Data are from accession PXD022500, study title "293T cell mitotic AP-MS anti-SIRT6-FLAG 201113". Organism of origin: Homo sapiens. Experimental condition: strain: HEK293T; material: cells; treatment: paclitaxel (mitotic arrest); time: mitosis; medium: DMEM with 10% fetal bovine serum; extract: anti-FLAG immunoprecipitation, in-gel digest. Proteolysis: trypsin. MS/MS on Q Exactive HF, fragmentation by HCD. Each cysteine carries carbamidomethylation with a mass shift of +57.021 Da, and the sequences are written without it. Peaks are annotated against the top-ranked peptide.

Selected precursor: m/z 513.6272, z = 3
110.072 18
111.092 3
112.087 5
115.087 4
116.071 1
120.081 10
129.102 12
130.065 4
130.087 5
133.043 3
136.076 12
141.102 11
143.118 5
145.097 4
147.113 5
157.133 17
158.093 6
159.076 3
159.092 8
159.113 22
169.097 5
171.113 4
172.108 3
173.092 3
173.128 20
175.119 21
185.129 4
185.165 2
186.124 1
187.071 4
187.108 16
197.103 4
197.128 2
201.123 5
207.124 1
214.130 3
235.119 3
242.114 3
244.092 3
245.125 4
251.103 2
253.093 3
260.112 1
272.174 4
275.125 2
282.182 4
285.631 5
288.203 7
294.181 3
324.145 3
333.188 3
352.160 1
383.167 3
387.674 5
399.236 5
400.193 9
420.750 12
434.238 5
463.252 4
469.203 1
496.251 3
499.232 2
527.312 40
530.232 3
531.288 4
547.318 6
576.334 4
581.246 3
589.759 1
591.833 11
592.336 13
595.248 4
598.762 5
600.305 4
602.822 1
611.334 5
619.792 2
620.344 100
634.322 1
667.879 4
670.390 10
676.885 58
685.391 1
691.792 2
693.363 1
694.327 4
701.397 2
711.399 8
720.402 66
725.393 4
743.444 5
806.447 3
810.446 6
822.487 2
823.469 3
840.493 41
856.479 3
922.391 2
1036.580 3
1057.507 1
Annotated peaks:
mz,ion
175.119,y1
333.188,y3
434.238,y4
547.318,y5
743.444,y7
840.493,y8
420.750,y8++
527.312,y10++
591.833,y11++
620.344,y12++
676.885,y13++
720.402,y14++
187.108,b2
158.093,y1-NH3
245.125,y2-NH3
822.487,y8-H2O
823.469,y8-NH3
1036.580,y10-NH3
611.334,y12-H2O++
667.879,y13-H2O++
711.399,y14-H2O++
169.097,b2-H2O
282.182,b3-H2O
159.113,a2
143.118,int LG-CO
145.097,int TA-CO
159.076,int AS
171.113,int LG
173.092,int TA
173.128,int SL-CO
187.071,int GE
197.128,int PV
201.123,int SL
214.130,int GR
244.092,int GEG
294.181,int PPV
400.193,int GEGR
112.087,Imm-R-NH3
592.336,y11++ M+1
Leading candidate: VSLGEGRPPVLTASR
Match probability: 99%
Chemical formula: C66H115N21O21
Calculated monoisotopic mass: 1537.8576 Da
Precursor mass error: +1.4 ppm
Protein match: Isoform 6 of Armadillo repeat-containing protein 8 (ARMC8, Q8IUR7-6)
Position in protein: 365-379
Measured neutral mass: 1537.860 Da